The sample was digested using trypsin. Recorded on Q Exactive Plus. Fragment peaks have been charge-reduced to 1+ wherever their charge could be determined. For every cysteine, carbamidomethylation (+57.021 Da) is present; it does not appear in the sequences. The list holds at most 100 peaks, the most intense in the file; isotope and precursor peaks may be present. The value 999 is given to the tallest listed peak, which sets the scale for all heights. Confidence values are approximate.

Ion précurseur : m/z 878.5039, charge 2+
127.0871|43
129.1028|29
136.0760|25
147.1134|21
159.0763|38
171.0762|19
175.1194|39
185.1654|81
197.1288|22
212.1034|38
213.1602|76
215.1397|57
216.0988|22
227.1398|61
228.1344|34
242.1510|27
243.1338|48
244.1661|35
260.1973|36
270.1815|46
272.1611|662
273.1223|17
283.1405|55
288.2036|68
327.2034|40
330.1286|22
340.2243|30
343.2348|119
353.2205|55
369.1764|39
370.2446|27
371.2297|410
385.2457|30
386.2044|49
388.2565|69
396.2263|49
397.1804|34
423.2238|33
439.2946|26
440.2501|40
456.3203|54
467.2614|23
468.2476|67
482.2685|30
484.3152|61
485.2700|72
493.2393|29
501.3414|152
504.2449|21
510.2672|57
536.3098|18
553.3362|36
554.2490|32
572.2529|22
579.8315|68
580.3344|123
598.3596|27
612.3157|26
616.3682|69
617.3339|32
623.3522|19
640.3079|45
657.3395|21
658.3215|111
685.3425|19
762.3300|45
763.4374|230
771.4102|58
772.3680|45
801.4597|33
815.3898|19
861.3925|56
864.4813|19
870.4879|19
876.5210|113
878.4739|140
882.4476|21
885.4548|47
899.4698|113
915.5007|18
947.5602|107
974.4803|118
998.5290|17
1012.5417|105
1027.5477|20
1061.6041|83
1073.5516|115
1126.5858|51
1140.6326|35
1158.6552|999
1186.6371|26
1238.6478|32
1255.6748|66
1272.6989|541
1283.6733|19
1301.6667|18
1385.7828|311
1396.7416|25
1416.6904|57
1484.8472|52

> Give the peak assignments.
147.1134: y1 +K | 260.1973: y2 +I | 388.2565: y3 +Q | 501.3414: y4 +I | 616.3682: y5 +D | 763.4374: y6 +F | 876.5210: y7 +I | 947.5602: y8 +A | 1061.6041: y9 +N | 1158.6552: y10 +P | 579.8315: y10²⁺ | 1272.6989: y11 +N | 1385.7828: y12 +I | 1484.8472: y13 +V | 159.0763: b2 +TG | 272.1611: b3 +I | 371.2297: b4 +V | 484.3152: b5 +I | 598.3596: b6 +N | 1255.6748: b12 | 129.1028: y1-H2O | 370.2446: y3-H2O | 353.2205: b4-H2O | 1238.6478: b12-NH3 | 244.1661: a3 | 343.2348: a4 | 456.3203: a5 | 185.1654: IV-CO internal | 212.1034: NP internal | 213.1602: IV internal | 228.1344: IN internal | 242.1510: IQ internal | 270.1815: GIV internal | 283.1405: PNA internal | 327.2034: VIN internal | 396.2263: PNAI internal | 397.1804: NPNA internal | 504.2449: FDIQ internal | 658.3215: PNAIFD internal

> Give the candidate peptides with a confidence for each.
TGIVINPNAIFDIQIK - 99%

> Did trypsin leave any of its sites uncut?
Zero missed sites.

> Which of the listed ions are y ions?
y1, y2, y3, y4, y5, y6, y7, y8, y9, y10, y11, y12 and y13.